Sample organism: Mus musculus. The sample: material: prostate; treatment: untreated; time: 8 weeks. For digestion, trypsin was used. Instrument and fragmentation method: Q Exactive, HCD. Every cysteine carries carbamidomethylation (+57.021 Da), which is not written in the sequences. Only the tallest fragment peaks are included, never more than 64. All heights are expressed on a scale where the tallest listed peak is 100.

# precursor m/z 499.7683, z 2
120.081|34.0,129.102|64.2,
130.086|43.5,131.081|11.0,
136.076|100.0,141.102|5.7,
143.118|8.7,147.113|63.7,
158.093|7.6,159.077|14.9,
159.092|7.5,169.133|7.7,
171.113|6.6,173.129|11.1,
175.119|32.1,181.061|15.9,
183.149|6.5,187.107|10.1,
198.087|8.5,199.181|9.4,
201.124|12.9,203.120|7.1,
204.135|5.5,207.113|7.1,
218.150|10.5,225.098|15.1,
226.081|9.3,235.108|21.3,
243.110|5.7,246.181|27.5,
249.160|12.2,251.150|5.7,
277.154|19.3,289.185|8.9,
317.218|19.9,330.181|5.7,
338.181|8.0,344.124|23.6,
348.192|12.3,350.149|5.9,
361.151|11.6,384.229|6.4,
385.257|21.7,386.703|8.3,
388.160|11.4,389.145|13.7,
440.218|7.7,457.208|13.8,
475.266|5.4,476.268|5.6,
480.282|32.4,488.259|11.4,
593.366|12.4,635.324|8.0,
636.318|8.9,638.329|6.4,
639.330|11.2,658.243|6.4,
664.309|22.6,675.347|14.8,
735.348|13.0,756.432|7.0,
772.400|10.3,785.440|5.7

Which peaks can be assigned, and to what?
y1 +K at 147.113; y2 +V at 246.181; y3 +A at 317.218; y4 +Y at 480.282; y5 +L at 593.366; y6 +Y at 756.432; b2 +QN at 243.110; y1-H2O at 129.102; y1-NH3 at 130.086; b2-H2O at 225.098; b2-NH3 at 226.081; b3-H2O at 388.160; b3-NH3 at 389.145; b5-H2O at 664.309; b6-H2O at 735.348; int AV-CO at 143.118; int AV at 171.113; int YA-CO at 207.113; int YA at 235.108; int YL-CO at 249.160; int YL at 277.154; int LYA at 348.192; int YLY at 440.218; immonium Y at 136.076

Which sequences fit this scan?
QNYLYAVK
Confidence: secure, 99%